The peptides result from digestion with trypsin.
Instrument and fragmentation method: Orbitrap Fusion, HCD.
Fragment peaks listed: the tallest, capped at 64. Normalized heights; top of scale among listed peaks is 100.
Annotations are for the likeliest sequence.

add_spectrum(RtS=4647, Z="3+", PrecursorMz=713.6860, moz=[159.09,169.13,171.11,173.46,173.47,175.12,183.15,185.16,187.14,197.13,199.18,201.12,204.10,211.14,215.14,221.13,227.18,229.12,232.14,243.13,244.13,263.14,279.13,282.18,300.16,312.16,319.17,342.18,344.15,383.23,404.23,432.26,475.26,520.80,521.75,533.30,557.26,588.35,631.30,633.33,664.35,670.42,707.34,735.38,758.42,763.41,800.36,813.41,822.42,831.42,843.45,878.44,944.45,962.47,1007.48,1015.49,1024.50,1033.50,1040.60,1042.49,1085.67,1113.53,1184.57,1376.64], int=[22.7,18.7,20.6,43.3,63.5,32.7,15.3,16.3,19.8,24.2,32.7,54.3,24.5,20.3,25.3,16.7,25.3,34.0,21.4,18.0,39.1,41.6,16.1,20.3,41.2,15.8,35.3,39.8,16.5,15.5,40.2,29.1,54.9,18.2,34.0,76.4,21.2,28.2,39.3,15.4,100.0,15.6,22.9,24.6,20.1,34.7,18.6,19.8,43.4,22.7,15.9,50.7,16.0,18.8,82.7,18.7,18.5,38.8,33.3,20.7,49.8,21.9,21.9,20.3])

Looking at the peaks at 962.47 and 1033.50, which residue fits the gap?
Peak-to-peak difference 71.03; matches alanine (A), residue mass 71.04.

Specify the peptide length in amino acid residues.
19 residues in total.

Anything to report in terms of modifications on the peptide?
No, nothing to report.

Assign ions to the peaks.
{"175.12": "y1 +R", "232.14": "y2 +G", "319.17": "y3 +S", "432.26": "y4 +I", "533.30": "y5 +T", "664.35": "y6 +M", "763.41": "y7 +V", "878.44": "y8 +D", "1007.48": "y9 +E", "831.42": "b7", "962.47": "b8 +M", "1033.50": "b9 +A", "1376.64": "b12 +VED", "813.41": "b7-H2O", "944.45": "b8-H2O", "1015.49": "b9-H2O", "300.16": "int AVE", "344.15": "int VED"}

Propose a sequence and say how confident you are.
ETDKPFLMAVEDVMTISGR - confident

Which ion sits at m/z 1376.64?
That peak, m/z 1376.64, is b12: the first 12 residues (ETDKPFLMAVED), charge 1+.

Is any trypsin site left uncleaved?
No.